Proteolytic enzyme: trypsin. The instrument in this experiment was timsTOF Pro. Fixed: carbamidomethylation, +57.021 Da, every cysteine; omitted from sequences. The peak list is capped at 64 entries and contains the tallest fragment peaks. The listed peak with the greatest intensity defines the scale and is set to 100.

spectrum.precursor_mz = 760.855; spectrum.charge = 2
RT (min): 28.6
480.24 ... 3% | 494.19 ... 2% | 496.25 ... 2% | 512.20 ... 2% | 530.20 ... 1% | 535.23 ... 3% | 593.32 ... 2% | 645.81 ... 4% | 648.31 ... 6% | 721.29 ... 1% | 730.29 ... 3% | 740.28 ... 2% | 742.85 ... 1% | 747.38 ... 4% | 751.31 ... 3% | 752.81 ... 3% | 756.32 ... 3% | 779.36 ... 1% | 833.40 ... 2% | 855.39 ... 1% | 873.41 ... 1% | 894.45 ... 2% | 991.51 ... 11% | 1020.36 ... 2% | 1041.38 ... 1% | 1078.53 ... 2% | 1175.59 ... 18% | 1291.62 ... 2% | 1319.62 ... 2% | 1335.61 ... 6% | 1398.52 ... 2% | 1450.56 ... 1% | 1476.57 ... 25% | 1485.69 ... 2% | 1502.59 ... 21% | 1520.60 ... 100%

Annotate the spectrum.
ion	m/z
y5+	535.23
y6+	648.31
y7+	747.38
y8+	894.45
y9+	991.51
y9++	496.25
y10+	1078.53
y11+	1175.59
y12++	645.81
b5+	530.20
b5-H2O+	512.20
b7-H2O+	756.32
b8-H2O+	855.39

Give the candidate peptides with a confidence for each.
- ETDPSPFVLSDEGK	very strong

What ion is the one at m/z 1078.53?
The peak at m/z 1078.53 comes from y10+, that is, the last 10 residues (SPFVLSDEGK), charge 1+.

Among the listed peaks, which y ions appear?
y5, y6, y7, y8, y9, y10, y11 and y12.